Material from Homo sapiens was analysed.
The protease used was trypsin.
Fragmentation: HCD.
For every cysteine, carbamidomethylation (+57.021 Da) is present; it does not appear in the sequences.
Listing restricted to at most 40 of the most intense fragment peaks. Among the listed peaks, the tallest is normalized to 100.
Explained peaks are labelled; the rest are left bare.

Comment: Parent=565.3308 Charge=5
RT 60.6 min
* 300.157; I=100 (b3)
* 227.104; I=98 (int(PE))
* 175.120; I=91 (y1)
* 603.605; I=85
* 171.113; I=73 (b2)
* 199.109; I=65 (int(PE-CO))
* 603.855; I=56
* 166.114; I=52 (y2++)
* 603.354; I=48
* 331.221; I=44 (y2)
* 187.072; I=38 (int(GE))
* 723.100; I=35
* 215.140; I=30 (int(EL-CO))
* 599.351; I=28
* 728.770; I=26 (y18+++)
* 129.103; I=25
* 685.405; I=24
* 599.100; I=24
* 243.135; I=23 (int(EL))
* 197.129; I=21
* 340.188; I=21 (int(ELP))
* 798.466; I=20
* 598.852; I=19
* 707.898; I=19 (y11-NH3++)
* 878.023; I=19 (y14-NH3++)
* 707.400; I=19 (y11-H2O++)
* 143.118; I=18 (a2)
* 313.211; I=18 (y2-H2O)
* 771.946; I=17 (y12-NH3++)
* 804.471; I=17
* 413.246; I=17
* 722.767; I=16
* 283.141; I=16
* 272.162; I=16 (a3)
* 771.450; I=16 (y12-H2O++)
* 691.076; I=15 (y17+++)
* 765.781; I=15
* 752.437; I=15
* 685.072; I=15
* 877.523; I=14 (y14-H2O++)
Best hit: LGELPEINGKLVKSIFRVVFHDRR [90%]
Molecular formula: C129H212N38O33
Calculated mass: 2821.6079 Da
Mass error: +3.4 ppm
Intensity explained: 63%
Bonds covered: 6 of 23
From protein: Alpha-globin transcription factor CP2 (TFCP2, Q12800)
Location: 105-128
Protein's organism: Homo sapiens
Residues whose order the peaks leave open: L1-G2, L4-E6, N8-D22